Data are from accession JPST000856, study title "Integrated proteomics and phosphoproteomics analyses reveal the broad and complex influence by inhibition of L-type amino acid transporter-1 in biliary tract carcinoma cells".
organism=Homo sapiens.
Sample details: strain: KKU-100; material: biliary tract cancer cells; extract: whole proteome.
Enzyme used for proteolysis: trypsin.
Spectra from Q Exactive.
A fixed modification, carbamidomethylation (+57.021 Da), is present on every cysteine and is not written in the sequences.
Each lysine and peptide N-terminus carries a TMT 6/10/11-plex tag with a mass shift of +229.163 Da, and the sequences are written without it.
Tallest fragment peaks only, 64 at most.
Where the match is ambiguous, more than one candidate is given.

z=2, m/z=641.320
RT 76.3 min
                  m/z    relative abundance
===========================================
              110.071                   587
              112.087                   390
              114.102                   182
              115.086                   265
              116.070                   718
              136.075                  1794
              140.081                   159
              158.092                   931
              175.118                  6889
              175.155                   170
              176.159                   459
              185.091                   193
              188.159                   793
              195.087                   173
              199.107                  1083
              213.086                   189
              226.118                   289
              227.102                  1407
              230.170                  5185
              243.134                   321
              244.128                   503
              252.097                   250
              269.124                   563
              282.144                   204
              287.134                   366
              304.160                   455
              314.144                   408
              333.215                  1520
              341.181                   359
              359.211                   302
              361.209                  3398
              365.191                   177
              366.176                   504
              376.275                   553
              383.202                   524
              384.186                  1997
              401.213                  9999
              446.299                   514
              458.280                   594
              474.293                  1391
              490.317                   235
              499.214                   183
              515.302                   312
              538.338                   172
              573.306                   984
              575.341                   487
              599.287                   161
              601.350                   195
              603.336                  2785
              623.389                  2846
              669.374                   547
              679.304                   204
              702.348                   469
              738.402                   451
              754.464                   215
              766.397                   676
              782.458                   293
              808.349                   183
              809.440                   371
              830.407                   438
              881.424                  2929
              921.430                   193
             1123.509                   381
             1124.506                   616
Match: MIEYDPER
Confidence: confident, 99%
Runners-up: -
Molecular formula: C53[13C]4H89N12[15N]O18S; Theoretical neutral mass: 1280.6274 Da; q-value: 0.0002; Protein match: H/ACA ribonucleoprotein complex subunit DKC1 (DKC1, O60832); Location: 204-211
Peaks accounted for: Imm-R-NH3 at 112.09, Imm-Y at 136.08, y1-NH3+ at 158.09, y1+ at 175.12, internal DP-CO at 185.09, internal PE-CO at 199.11, internal DP at 213.09, internal PE at 227.10, cleaved tag at 230.17, internal IE at 243.13, y2-NH3+ at 287.13, y2+ at 304.16, a1+ at 333.22, b1+ at 361.21, y3-H2O+ at 383.20, y3-NH3+ at 384.19, y3+ at 401.21, a2+ at 446.30, b2+ at 474.29, y4-NH3+ at 499.21, a3+ at 575.34, b3+ at 603.34, y5+ at 679.30, a4+ at 738.40, b4+ at 766.40, y6+ at 808.35, b5+ at 881.42, y7+ at 921.43